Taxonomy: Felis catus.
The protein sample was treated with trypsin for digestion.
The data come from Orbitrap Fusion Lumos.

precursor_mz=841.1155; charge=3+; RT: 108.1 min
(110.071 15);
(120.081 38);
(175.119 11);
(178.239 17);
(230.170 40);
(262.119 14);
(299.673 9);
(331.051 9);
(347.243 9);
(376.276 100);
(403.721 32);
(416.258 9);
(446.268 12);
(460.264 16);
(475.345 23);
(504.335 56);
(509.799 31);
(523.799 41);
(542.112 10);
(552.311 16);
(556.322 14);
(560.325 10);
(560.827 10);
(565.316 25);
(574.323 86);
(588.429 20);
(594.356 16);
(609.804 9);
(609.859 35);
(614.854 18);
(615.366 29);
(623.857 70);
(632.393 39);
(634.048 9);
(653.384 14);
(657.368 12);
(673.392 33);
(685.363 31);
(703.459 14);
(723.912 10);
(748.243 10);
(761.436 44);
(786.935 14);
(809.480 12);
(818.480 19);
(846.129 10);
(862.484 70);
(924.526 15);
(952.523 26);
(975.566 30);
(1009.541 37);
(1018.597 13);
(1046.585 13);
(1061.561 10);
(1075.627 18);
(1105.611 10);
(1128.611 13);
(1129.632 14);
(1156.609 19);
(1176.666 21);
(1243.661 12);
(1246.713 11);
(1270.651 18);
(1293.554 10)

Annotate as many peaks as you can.
376.276 (y1 +K[+229.1629]), 504.335 (y2 +Q), 632.393 (y3 +Q), 761.436 (y4 +E), 862.484 (y5 +T), 975.566 (y6 +L), 1061.561 (y16^2+), 556.322 (b5), 685.363 (b6 +E), 952.523 (b9 +PGL), 1009.541 (b10 +G), 1156.609 (b11 +F), 1270.651 (b12 +N), 615.366 (y3-NH3), 657.368 (a6), 924.526 (a9), 1128.611 (a11), 120.081 (immonium F), 230.170 (intact tag)

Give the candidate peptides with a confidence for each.
ASLQREPGLGFNFELTEQQK[+229.1629]
P(correct): 99%

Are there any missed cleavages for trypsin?
It contains 1, located after R5.